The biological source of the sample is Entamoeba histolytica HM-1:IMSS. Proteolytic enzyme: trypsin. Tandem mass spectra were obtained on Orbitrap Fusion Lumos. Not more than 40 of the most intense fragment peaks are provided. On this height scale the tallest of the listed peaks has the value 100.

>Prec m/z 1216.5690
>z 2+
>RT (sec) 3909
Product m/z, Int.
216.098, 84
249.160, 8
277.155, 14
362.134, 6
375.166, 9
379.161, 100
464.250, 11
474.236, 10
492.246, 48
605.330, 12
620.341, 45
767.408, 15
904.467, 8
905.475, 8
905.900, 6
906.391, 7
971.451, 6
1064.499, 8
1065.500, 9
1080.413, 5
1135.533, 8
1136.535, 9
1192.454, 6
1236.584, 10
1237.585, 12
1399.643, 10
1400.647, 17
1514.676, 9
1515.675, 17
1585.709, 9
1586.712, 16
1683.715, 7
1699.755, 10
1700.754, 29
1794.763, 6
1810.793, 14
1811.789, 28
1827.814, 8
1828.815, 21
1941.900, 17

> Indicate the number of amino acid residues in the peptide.
20 residues in total.

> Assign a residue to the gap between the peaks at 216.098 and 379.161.
The distance between the peaks is 163.063, which fits the residue mass of tyrosine (Y), 163.063.

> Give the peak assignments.
620.341 is y5, 767.408 is y6, 904.467 is y7, 1064.499 is y8, 1135.533 is y9, 1236.584 is y10, 1399.643 is y11, 1514.676 is y12, 1585.709 is y13, 1699.755 is y14, 1827.814 is y15, 216.098 is b2, 379.161 is b3, 492.246 is b4, 605.330 is b5, 1810.793 is y15-NH3, 905.900 is y15-NH3(2+), 362.134 is b3-NH3, 474.236 is b4-H2O, 464.250 is a4, 249.160 is int. YL-CO, 277.155 is int. YL, 375.166 is int. PNY, 905.475 is y7+i, 1065.500 is y8+i, 1136.535 is y9+i, 1237.585 is y10+i, 1400.647 is y11+i, 1586.712 is y13+i, 1811.789 is y15-NH3+i

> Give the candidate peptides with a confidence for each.
SQYLIQNADYTAC[Carbamidomethyl]HFPNYVK, probability 99%

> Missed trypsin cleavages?
No missed sites.

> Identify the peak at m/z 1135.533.
The ion observed at m/z 1135.533 is y9. It represents the last 9 residues (ACHFPNYVK), charge 1+.